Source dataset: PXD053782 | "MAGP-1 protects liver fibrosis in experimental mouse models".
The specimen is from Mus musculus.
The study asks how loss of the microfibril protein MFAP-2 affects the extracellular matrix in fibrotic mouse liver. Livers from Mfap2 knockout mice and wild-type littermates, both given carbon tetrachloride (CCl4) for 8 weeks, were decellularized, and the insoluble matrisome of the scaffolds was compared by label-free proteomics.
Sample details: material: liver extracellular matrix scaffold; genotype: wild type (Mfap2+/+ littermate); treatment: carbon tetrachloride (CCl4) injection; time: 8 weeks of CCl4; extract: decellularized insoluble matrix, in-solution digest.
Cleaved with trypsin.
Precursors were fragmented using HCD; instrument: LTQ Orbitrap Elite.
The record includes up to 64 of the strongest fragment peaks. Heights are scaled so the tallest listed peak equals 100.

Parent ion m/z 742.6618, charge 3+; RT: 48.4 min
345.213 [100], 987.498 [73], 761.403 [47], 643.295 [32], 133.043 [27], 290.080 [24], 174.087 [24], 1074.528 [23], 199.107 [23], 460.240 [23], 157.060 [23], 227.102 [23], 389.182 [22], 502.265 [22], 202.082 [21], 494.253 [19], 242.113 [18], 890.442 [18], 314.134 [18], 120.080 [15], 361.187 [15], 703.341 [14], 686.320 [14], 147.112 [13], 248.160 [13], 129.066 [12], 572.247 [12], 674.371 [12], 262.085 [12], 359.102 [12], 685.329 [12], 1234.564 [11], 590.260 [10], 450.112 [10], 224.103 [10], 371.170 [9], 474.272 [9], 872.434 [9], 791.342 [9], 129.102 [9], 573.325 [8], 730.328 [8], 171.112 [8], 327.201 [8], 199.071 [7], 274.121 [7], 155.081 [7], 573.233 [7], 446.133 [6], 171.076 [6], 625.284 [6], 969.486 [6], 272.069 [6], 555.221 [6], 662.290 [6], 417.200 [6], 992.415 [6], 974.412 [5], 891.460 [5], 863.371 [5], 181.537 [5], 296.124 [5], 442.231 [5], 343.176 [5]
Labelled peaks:
147.112,y1
248.160,y2
345.213,y3
460.240,y4
573.325,y5
674.371,y6
761.403,y7
890.442,y8
987.498,y9
494.253,y9^2
1074.528,y10
1234.564,y11
202.082,b2
590.260,b6
703.341,b7
863.371,b8
992.415,b9
129.102,y1-H2O
327.201,y3-H2O
442.231,y4-H2O
872.434,y8-H2O
969.486,y9-H2O
572.247,b6-H2O
573.233,b6-NH3
685.329,b7-H2O
686.320,b7-NH3
174.087,a2
155.081,internal PG
171.112,internal PT-CO
199.107,internal PT
224.103,internal SPG-H2O
227.102,internal PE
242.113,internal SPG
262.085,internal C(+57.02)E-CO
272.069,internal C(+57.02)E-H2O
274.121,internal IC(+57.02)
290.080,internal C(+57.02)E
296.124,internal SPE-H2O
314.134,internal SPE
389.182,internal PGSF
417.200,internal STLD
450.112,internal C(+57.02)EC(+57.02)
502.265,internal PGSFI
643.295,internal PESTLD
120.080,immonium F
133.043,immonium C(cam)
Possible identities:
#1 NSPGSFIC(+57.02)EC(+57.02)SPESTLDPTK (99%)
Calculated mass: 2224.9616 Da | Cleavages seen: 15 of 19 | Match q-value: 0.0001 | Precursor neutral mass: 2224.964 Da